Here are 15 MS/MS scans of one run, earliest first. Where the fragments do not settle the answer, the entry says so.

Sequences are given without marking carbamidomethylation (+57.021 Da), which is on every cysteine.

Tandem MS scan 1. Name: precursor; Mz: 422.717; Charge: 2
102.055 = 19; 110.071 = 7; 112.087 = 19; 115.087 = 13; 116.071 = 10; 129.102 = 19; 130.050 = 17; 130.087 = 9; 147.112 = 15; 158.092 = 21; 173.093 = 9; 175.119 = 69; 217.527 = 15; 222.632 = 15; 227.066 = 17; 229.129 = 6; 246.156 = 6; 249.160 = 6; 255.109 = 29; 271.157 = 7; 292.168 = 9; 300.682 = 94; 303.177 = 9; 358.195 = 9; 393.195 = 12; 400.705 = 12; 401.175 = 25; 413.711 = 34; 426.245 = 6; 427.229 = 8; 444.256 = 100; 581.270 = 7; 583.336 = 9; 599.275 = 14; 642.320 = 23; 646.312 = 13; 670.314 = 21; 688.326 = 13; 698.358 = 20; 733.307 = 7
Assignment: [Acetyl]-SDRPTAR
Certainty: 99%
Stretches of unproven order: P4-T5
Marked peaks: {"a1": 102.055, "imm(R-NH3)": 112.087, "b1": 130.050, "y1-NH3": 158.092, "internal TA": 173.093, "y1": 175.119, "y4++": 222.632, "b2-H2O": 227.066, "y2-NH3": 229.129, "y2": 246.156, "y5-NH3++": 292.168, "y5++": 300.682, "y6++": 358.195, "b3": 401.175, "precursor-H2O++": 413.711, "y4-H2O": 426.245, "y4-NH3": 427.229, "y4": 444.256, "b5-H2O": 581.270, "y5-NH3": 583.336, "b5": 599.275, "a6": 642.320, "b6": 670.314, "y6-NH3": 698.358}

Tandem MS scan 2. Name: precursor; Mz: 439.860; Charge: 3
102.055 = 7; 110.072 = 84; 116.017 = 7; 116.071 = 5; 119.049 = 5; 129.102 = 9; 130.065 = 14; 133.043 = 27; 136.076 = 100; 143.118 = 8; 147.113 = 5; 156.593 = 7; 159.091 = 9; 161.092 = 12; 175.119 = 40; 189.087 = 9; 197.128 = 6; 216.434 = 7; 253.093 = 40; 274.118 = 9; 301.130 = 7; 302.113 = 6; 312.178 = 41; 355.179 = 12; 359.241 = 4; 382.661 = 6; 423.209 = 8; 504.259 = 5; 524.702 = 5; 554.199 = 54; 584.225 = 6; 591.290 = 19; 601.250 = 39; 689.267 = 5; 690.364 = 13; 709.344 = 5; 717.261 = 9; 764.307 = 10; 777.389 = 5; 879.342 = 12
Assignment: HGTCEDCVLAR
Certainty: 60%
Marked peaks: {"imm(E)": 102.055, "imm(H)": 110.072, "imm(C(cam))": 133.043, "y1": 175.119, "y3": 359.241}

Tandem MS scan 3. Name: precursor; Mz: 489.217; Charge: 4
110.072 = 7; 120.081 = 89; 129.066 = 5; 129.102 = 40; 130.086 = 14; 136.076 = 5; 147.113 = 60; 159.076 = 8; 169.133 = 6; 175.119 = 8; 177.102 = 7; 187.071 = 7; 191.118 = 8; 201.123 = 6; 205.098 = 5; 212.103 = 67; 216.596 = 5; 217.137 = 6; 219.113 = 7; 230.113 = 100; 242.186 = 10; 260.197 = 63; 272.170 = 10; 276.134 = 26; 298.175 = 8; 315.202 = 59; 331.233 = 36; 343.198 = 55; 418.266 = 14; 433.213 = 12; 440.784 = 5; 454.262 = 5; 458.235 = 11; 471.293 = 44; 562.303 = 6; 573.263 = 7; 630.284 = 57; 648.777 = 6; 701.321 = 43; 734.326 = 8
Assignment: NSEDLVNAEEKHDETHS
Certainty: 60%
Could also be: DGTNLLSVDEDEDSETSK, 10%
Different peptides fit this precursor.
Marked peaks, taking the likeliest candidate: {"imm(H)": 110.072, "y11++": 648.777}

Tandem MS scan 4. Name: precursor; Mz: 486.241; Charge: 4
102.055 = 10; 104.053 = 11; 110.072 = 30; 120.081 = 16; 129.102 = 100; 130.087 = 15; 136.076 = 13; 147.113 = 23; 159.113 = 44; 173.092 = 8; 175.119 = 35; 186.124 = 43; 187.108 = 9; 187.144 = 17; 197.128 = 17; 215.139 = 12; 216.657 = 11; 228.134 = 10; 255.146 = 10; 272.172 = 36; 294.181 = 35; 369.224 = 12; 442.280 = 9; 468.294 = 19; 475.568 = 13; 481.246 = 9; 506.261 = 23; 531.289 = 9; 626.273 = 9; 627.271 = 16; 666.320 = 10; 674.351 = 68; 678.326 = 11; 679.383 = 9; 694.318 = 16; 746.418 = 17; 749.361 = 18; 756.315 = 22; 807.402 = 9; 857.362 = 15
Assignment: SVEHKAPEDTVAEMKDR
Certainty: 90%
Source protein: Microtubule-associated protein 1A (MAP1A, P78559); Protein's organism: Homo sapiens; Stretches of unproven order: S1-V2, E3-V11, E13-D16
Marked peaks: {"imm(E)": 102.055, "imm(M)": 104.053, "imm(H)": 110.072, "a2": 159.113, "y1": 175.119, "b2": 187.108, "y5": 678.326, "y6": 749.361}

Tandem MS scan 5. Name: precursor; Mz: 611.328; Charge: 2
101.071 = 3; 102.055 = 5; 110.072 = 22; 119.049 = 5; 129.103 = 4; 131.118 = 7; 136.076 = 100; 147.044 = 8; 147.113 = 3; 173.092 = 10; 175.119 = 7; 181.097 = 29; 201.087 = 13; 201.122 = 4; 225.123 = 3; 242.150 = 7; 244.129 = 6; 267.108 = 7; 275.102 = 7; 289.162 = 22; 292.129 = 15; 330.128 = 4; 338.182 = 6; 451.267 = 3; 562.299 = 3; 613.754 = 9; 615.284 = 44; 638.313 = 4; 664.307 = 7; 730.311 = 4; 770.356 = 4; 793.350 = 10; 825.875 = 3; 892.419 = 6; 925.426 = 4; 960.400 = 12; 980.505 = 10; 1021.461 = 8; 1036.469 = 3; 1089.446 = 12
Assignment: LQTLQSEQFK
Certainty: 90%
Source protein: Leucine-rich repeat transmembrane neuronal protein 4 (LRRTM4, Q86VH4); Protein's organism: Homo sapiens; Stretches of unproven order: L1-Q2, T3-Q5, S6-F9
Marked peaks: {"imm(Q)": 101.071, "imm(E)": 102.055, "y1-H2O": 129.103, "y1": 147.113, "b2-NH3": 225.123, "b2": 242.150, "y5": 638.313, "y8": 980.505}
Probable second peptide in the scan: YQLSIHETEDPNDNR (3+), giving y1 175.119, y2 289.162, b2 292.129, y5 615.284, y6 730.311, y8 960.400, y9 1089.446

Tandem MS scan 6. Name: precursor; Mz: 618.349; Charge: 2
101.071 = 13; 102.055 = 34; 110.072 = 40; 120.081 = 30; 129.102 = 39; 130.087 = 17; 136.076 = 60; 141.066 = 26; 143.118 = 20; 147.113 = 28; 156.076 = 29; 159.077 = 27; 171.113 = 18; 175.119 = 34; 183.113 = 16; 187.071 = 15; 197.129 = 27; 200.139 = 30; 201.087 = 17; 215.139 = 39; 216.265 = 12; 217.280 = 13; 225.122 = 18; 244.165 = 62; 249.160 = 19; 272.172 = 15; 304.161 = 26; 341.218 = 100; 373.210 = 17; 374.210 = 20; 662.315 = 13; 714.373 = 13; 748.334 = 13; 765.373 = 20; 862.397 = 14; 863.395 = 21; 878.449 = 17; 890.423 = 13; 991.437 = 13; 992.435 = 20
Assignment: QVFGHNVIPPK
Certainty: 90%
Source protein: Plasma membrane calcium-transporting ATPase 4 (ATP2B4, P23634); Protein's organism: Homo sapiens; Stretches of unproven order: Q1-I8
Marked peaks: {"a1": 101.071, "imm(H)": 110.072, "imm(F)": 120.081, "y1-H2O": 129.102, "y1-NH3": 130.087, "y1": 147.113, "a2": 200.139, "y2": 244.165, "y3": 341.218, "b7-NH3": 765.373, "b8-NH3": 878.449}

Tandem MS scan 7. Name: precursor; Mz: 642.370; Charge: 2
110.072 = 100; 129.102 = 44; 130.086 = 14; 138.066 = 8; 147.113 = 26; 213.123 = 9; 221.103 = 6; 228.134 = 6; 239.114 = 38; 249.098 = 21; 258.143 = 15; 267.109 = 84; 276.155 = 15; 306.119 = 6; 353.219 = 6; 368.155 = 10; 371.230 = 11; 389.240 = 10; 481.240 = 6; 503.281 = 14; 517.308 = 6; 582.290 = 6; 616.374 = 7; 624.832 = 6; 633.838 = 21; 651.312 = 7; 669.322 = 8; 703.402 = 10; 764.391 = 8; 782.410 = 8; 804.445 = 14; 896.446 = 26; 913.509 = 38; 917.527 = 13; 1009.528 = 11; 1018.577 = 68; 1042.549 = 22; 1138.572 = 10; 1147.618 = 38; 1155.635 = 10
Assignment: KIEPEAVLQTR
Certainty: 90%
Source protein: Band 4.1-like protein 1 (EPB41L1, Q9H4G0); Protein's organism: Homo sapiens; Stretches of unproven order: P4-A6, L8-R11
Marked peaks: {"b3-H2O": 353.219, "b3": 371.230, "y4": 517.308, "y5": 616.374, "y8": 913.509, "y9": 1042.549, "y10": 1155.635}
Probable second peptide in the scan: HETLTSLNLEK (2+), giving y1 147.113, b2 267.109, y2 276.155, b3 368.155, y3 389.240, b4 481.240, y4 503.281, b5 582.290, b6 669.322, y6 703.402, y7 804.445, b8 896.446, y8 917.527, b9 1009.528, y9 1018.577, b10 1138.572, y10 1147.618

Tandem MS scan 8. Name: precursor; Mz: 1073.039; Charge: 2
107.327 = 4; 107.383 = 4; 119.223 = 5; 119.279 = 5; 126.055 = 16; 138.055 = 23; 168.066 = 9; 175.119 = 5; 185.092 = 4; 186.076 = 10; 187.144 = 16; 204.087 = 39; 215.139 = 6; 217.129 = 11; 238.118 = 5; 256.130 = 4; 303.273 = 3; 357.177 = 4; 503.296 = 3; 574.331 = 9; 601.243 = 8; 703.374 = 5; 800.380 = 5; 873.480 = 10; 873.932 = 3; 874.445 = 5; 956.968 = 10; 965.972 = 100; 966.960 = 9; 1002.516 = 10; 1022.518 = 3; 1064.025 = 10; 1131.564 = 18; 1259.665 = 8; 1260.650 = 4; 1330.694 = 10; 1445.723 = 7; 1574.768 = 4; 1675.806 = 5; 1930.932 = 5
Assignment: TLPSATEDAKEEGLEAQISR
Certainty: 99%
Source protein: N-terminal EF-hand calcium-binding protein 2 (NECAB2, Q7Z6G3); Protein's organism: Homo sapiens; Stretches of unproven order: P3-S4, G13-L14, Q17-S19
Marked peaks: {"y1": 175.119, "internal PS": 185.092, "a2": 187.144, "b2": 215.139, "internal PSA-H2O": 238.118, "internal PSA": 256.130, "internal PSAT": 357.177, "y4": 503.296, "y5": 574.331, "internal PSATED": 601.243, "y6": 703.374, "y8": 873.480, "y16++": 873.932, "y18-H2O++": 956.968, "y18++": 965.972, "y9": 1002.516, "y19++": 1022.518, "precursor-H2O++": 1064.025, "y10": 1131.564, "y11": 1259.665, "y12": 1330.694, "y13": 1445.723, "y14": 1574.768, "y15": 1675.806, "y18": 1930.932}

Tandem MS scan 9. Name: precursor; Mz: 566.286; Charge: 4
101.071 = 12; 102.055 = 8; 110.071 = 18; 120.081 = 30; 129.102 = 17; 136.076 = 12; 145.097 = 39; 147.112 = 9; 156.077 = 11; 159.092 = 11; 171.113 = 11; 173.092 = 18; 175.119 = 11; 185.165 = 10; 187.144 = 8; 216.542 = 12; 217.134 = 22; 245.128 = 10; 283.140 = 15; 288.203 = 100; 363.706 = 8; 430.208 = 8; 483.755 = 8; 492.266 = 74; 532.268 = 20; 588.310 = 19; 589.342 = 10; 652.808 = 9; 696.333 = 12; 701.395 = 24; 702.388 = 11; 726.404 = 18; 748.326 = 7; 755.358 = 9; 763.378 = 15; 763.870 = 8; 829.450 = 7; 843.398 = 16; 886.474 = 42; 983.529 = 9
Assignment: IVDKPGDHDPETLEAIAENAK
Certainty: 60%
Marked peaks: {"imm(E)": 102.055, "imm(H)": 110.071, "y1-H2O": 129.102, "y1": 147.112, "a2": 185.165, "y5": 532.268, "b12++": 652.808}
Probable second peptide in the scan: FPGQLNADLR (2+), giving y1 175.119, b2 245.128, y2 288.203, b4 430.208, y5 588.310, y6 701.395, y7 829.450, b8 843.398, y8 886.474, y9 983.529

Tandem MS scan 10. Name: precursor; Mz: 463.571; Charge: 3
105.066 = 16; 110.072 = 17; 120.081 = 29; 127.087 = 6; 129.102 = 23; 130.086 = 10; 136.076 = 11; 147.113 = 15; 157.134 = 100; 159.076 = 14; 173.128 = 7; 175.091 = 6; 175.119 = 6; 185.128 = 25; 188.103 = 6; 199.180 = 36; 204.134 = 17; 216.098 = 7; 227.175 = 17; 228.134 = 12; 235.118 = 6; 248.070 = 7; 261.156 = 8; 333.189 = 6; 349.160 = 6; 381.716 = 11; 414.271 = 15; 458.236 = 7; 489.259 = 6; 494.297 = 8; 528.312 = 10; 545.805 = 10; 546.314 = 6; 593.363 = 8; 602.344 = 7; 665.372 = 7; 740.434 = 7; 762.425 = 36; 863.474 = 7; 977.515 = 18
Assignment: SCLLHQFIENK
Certainty: 90%
Source protein: Ras-related protein Rab-4B (RAB4B, P61018); Protein's organism: Homo sapiens; Stretches of unproven order: S1-C2, H5-E9
Marked peaks: {"imm(H)": 110.072, "imm(F)": 120.081, "y1-H2O": 129.102, "y1-NH3": 130.086, "y1": 147.113, "b2": 248.070, "y2": 261.156, "y7++": 458.236}

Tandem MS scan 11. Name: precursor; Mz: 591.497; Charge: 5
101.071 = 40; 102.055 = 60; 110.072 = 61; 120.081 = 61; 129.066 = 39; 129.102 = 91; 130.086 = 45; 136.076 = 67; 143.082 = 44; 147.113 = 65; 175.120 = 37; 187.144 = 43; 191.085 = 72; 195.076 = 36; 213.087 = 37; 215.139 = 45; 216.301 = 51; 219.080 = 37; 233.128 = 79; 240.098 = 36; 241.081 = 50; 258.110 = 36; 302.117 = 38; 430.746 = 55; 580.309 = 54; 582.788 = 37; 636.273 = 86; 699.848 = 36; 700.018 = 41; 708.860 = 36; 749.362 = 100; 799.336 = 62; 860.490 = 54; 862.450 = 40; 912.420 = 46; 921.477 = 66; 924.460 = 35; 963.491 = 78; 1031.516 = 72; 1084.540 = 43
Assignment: QEEQSAAIHISETLEQKPHFESSTVK
Certainty: 60%
Marked peaks: {"a1": 101.071, "imm(E)": 102.055, "imm(H)": 110.072, "imm(F)": 120.081, "y1-H2O": 129.102, "y1-NH3": 130.086, "y1": 147.113, "b2-H2O": 240.098, "b2-NH3": 241.081, "b2": 258.110, "y10++": 580.309, "y12-H2O++": 699.848, "y12++": 708.860, "y9": 1031.516}

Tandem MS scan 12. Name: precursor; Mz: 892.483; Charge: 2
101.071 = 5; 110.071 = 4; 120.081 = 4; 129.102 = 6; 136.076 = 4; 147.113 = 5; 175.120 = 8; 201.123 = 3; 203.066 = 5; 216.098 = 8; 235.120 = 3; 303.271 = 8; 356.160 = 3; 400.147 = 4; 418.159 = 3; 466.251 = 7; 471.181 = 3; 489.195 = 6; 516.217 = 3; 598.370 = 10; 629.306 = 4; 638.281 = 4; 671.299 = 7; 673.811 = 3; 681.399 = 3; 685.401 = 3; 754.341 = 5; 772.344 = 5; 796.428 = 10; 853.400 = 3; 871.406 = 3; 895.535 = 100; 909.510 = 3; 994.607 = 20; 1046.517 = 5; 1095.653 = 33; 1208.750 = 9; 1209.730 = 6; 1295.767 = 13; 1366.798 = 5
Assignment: SDSQASLTVPLSPQVVR
Certainty: 99%
Source protein: Guanine nucleotide exchange protein SMCR8 (SMCR8, Q8TEV9); Protein's organism: Homo sapiens; Stretches of unproven order: S1-D2, S3-Q4, P10-L11, P13-V16
Marked peaks: {"imm(Q)": 101.071, "y1": 175.120, "internal SL": 201.123, "b2": 203.066, "internal SQ": 216.098, "b4-H2O": 400.147, "b4": 418.159, "b5-H2O": 471.181, "b5": 489.195, "y5": 598.370, "b7-H2O": 671.299, "y6": 685.401, "b8-H2O": 772.344, "b9-H2O": 871.406, "y8": 895.535, "y9": 994.607, "y10": 1095.653, "y11": 1208.750, "y12": 1295.767, "y13": 1366.798}

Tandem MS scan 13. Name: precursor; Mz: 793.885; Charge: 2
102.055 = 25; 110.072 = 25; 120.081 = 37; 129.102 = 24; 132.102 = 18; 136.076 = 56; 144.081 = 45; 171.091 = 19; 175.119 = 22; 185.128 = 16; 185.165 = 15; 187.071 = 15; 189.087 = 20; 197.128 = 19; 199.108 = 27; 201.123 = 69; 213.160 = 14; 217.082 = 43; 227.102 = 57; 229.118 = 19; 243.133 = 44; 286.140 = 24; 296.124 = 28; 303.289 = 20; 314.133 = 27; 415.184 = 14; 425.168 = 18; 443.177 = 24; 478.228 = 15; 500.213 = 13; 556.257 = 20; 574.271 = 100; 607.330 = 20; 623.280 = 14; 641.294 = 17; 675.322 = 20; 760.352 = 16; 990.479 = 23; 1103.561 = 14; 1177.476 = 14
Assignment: YGSGYLLASTPESEL
Certainty: 90%
Source protein: Sodium-dependent neutral amino acid transporter SLC6A17 (SLC6A17, Q9H1V8); Protein's organism: Homo sapiens; Stretches of unproven order: Y1-L6, L7-S9, P11-E14
Marked peaks: {"imm(E)": 102.055, "y1": 132.102, "imm(Y)": 136.076, "y2-H2O": 243.133, "internal STP": 286.140, "internal PES-H2O": 296.124, "internal PES": 314.133, "internal STPE": 415.184, "internal PESE": 443.177, "y5-H2O": 556.257, "y5": 574.271, "b6-H2O": 623.280, "b6": 641.294, "y6": 675.322}

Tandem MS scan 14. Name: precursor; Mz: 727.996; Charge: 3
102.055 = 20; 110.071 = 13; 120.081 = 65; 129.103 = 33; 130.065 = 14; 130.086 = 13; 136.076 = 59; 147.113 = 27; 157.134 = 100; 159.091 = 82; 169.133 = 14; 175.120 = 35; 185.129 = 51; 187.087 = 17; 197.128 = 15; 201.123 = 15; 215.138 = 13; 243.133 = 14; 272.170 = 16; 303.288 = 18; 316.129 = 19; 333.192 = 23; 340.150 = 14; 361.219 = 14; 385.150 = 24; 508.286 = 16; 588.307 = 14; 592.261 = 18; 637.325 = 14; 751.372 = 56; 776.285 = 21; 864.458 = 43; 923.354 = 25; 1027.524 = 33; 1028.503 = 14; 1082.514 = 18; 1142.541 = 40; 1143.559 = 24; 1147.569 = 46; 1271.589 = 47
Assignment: ESWEPVNNGSGTSEDLFWK
Certainty: 60%
Marked peaks: {"a1": 102.055, "imm(F)": 120.081, "y1-H2O": 129.103, "y1-NH3": 130.086, "y1": 147.113, "imm(W)": 159.091, "y2": 333.192, "b3-H2O": 385.150, "y9": 1082.514}

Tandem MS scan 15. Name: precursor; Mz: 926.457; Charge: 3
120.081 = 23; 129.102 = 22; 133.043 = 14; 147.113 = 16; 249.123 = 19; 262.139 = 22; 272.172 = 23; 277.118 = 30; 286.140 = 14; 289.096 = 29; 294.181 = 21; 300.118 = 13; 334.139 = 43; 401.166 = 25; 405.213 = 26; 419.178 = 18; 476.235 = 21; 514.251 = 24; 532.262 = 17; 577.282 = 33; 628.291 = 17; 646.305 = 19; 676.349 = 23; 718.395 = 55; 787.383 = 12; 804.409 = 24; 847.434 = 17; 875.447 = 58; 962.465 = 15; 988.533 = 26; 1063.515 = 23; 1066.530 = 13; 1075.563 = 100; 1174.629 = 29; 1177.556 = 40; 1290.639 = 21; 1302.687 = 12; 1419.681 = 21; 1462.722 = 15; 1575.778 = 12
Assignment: TSETINPTDGSVICQVSLAQVTDVDK
Certainty: 99%
Source protein: Cytosolic 10-formyltetrahydrofolate dehydrogenase (ALDH1L1, O75891); Protein's organism: Homo sapiens; Stretches of unproven order: T1-T4, P7-I13, D23-V24
Marked peaks: {"y1-H2O": 129.102, "imm(C(cam))": 133.043, "y1": 147.113, "y2": 262.139, "internal CQ": 289.096, "b3-H2O": 300.118, "b4-H2O": 401.166, "b4": 419.178, "y4": 476.235, "b5-H2O": 514.251, "b5": 532.262, "y5": 577.282, "b6-H2O": 628.291, "b6": 646.305, "y6": 676.349, "y7-NH3": 787.383, "y7": 804.409, "y8": 875.447, "y9": 988.533, "y20++": 1066.530, "y10": 1075.563, "y11": 1174.629, "y12": 1302.687, "y13": 1462.722}
Probable second peptide in the scan: FEGVELNTDEPPMVFK (2+), giving b2 277.118, y2 294.181, b3 334.139, y6 718.395, y7 847.434, y8 962.465, y9 1063.515, y10 1177.556, y11 1290.639, y12 1419.681, y14 1575.778

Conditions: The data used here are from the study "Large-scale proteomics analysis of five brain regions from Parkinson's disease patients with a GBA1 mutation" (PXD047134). Species sampled: Homo sapiens. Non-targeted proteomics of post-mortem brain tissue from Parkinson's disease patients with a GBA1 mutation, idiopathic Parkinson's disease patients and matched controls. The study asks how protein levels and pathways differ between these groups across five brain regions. Sample conditions: material: brain tissue; clinical group: idiopathic Parkinson's disease. The protein sample was treated with trypsin for digestion. These are HCD spectra acquired on Q Exactive HF.